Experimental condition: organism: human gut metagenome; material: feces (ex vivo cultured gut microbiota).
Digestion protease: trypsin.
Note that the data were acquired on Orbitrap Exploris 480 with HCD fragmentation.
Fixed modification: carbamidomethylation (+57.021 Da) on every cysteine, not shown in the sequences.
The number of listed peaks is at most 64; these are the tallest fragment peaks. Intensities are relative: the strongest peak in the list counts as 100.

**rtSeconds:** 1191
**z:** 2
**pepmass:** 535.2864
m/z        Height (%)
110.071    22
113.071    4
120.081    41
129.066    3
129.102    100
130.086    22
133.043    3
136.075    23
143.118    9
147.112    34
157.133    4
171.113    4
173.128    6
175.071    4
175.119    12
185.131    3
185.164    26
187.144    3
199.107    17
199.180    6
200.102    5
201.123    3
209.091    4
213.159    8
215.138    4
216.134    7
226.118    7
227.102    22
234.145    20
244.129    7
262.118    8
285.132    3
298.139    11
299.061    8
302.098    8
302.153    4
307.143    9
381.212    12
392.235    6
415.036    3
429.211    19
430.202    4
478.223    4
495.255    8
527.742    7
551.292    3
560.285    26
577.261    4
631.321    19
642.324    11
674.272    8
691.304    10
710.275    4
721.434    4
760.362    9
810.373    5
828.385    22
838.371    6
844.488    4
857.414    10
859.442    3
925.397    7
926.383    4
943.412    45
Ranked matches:
- LVPEAPGVCK	very high
Elemental formula: C47H80N12O14S | Calculated monoisotopic mass: 1068.5638 Da | Cleavage: one end was not made by the enzyme
Annotated peaks: y1-H2O 129.10 | y1-NH3 130.09 | imm C(cam) 133.04 | y1 147.11 | a2 185.16 | b2 213.16 | internal-APG 226.12 | internal-PEA 298.14 | y2 307.14 | y8++ 429.21 | y5 560.29 | y6 631.32 | y7 760.36 | y8 857.41